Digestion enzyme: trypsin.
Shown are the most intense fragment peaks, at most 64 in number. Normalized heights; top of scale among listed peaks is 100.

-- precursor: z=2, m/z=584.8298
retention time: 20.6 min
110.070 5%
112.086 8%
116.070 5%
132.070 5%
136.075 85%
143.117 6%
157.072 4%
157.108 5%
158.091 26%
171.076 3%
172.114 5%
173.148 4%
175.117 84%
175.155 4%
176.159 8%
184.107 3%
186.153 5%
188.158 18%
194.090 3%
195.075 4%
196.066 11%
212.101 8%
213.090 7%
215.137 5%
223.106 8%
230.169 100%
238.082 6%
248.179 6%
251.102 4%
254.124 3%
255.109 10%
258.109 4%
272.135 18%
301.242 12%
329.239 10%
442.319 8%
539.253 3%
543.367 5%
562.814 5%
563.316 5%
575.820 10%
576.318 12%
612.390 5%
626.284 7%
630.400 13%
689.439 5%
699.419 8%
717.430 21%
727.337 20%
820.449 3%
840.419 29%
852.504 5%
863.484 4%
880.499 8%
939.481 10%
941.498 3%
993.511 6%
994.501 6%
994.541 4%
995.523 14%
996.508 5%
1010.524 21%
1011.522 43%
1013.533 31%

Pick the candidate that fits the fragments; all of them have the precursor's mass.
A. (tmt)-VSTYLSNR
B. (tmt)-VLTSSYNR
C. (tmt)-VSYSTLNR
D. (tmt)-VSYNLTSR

Option: B; peptide: (tmt)-VLTSSYNR. Totals of matched b and y ions: 5 for A, 12 for B, 5 for C and 4 for D.

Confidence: 99%
Peak assignments: 230.169 tag ion, 136.075 Y immonium, 175.117 y1, 840.419 y7, 158.091 y1-NH3, 717.430 b5, 727.337 y6, 272.135 y2-NH3, 630.400 b4, 576.318 parent-NH3^2, 301.242 a1, 575.820 parent-H2O^2, 329.239 b1, 223.106 int SY-CO, 880.499 b6, 112.086 R-NH3 immonium, 699.419 b5-H2O, 442.319 b2, 626.284 y5, 689.439 a5, 543.367 b3, 215.137 int LT, 612.390 b4-H2O, 157.108 y1-H2O, 852.504 a6, 994.541 b7, 251.102 int SY, 539.253 y4